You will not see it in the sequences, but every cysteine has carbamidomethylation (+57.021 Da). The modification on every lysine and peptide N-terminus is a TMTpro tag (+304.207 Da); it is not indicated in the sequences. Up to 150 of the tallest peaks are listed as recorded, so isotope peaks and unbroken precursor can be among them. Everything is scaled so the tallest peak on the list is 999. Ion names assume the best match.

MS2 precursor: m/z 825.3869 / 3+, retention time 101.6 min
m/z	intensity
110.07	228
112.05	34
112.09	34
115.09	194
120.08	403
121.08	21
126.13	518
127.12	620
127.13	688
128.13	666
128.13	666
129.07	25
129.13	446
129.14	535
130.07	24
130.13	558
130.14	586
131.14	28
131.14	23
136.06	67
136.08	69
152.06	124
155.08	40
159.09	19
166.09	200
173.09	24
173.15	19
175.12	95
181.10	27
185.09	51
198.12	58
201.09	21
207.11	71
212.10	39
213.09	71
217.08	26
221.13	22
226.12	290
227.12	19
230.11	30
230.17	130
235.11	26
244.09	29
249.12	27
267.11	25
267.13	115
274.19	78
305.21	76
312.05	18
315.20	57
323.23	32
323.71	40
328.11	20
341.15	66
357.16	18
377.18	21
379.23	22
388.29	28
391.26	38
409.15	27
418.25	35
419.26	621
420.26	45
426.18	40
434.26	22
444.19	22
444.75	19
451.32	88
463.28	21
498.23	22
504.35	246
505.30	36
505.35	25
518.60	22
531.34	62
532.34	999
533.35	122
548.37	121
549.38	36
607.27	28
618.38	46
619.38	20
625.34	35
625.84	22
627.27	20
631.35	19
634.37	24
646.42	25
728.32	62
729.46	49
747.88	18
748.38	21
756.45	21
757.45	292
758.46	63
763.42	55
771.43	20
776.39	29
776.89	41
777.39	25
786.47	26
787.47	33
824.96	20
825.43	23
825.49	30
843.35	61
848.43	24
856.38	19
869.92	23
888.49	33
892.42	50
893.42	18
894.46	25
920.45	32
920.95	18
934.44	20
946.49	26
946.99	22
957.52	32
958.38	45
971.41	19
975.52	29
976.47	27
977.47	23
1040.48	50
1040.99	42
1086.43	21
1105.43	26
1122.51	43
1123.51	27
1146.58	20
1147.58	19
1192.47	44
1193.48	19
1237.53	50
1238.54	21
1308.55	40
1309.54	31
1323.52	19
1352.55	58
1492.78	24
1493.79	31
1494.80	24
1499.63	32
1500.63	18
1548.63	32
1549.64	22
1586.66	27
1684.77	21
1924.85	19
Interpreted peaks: 166.09: y1 +F, 267.13: y2 +T, 607.27: y5 +PDQ, 892.42: y7 +RE, 1122.51: y9 +TE, 1237.53: y10 +D, 1352.55: y11 +D, 1499.63: y12 +F, 1586.66: y13 +S, 419.26: b1 +N, 532.34: b2 +I, 757.45: b4 +PQ, 888.49: b5 +M, 975.52: b6 +S, 869.92: b12 2+, 934.44: b13 2+ +E, 1040.48: b15 2+ +PD, 249.12: y2-H2O, 377.18: y3-H2O, 957.52: b6-H2O, 391.26: a1, 504.35: a2, 729.46: a4, 185.09: int(PD-CO), 198.12: int(PQ-CO), 207.11: int(SF-CO), 212.10: int(QT-H2O), 213.09: int(PD), 217.08: int(DT), 226.12: int(PQ), 230.11: int(QT), 235.11: int(SF), 244.09: int(DQ), 341.15: int(PDQ), 357.16: int(PQM), 444.19: int(PQMS), 498.23: int(REPD), 112.09: immonium R-NH3, 120.08: immonium F, 305.21: whole tag, 126.13: tag reporter, 127.12: tag reporter, 127.13: tag reporter, 128.13: tag reporter, 128.13: tag reporter, 129.13: tag reporter, 129.14: tag reporter, 130.13: tag reporter, 130.14: tag reporter, 131.14: tag reporter, 131.14: tag reporter, 121.08: immonium F isotope, 227.12: int(PQ) isotope, 420.26: b1 isotope, 505.35: a2 isotope, 533.35: b2 isotope, 758.46: b4 isotope, 893.42: y7 isotope, 1040.99: b15 2+ isotope, 1123.51: y9 isotope, 1238.54: y10 isotope, 1500.63: y12 isotope
Putative IDs:
  NIPQMSFDDTEREPDQTF (very strong)
Elemental formula: C100[13C]7H161N25[15N]2O38S
Error: -0.1 ppm
Organism: Homo sapiens
Termini: one end was not made by the enzyme
Order not shown by the fragments: P3-Q4, T10-E11, P14-D15

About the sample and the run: The sample was obtained from Homo sapiens. The peptides result from digestion with trypsin. Peptides were fragmented with HCD and the spectra were recorded on Orbitrap Exploris 480.